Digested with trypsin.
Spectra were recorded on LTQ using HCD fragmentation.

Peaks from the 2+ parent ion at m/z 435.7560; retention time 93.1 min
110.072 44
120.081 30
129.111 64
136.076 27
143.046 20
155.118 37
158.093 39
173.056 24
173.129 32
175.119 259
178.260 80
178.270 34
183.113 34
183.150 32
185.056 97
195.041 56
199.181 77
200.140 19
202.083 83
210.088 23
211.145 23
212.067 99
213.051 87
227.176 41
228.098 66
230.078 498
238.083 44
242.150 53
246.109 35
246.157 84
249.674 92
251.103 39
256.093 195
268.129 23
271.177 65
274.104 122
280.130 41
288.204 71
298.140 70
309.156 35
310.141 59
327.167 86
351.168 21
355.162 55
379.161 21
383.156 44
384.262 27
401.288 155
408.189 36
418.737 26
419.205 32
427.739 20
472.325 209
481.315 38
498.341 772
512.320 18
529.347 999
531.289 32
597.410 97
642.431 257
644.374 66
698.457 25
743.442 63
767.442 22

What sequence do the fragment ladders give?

The precursor ion (m/z 435.7560, charge 2+) has a neutral mass of 869.497 Da.

Here is the y series, read from the C-terminus and starting from water plus a proton (19.018):
y1 175.119: +156.101 = R
y2 288.204: +113.085 = L/I
y3 401.288: +113.084 = L/I
y4 498.341: +97.053 = P
y5 597.410: +99.069 = V
y6 698.457: +101.047 = T
MH+ exceeds the last y ion by 172.05, corresponding to tentatively D + G, order unknown

Beginning at a proton (1.007), read the b ions from the N-terminus:
b2 173.056: +172.049 = tentatively D + G, order unknown
b3 274.104: +101.048 = T

The steps fix {172.049}TVPLLR, where a mass stands for residues that they leave open. Any L could be I.

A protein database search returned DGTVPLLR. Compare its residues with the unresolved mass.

- DG: calculated 172.048, observed 172.049
Calculated mass 869.497 Da; observed 869.497 Da.

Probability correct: 99%
Fragment ions: 498.341 y4+, 175.119 y1+, 256.093 b3-H2O+, 401.288 y3+, 274.104 b3+, 597.410 y5+, 249.674 y4++, 288.204 y2+, 271.177 y2-NH3+, 355.162 b4-H2O+, 158.093 y1-NH3+, 481.315 y4-NH3+, 246.109 a3+, 384.262 y3-NH3+, 698.457 y6+, 173.056 b2+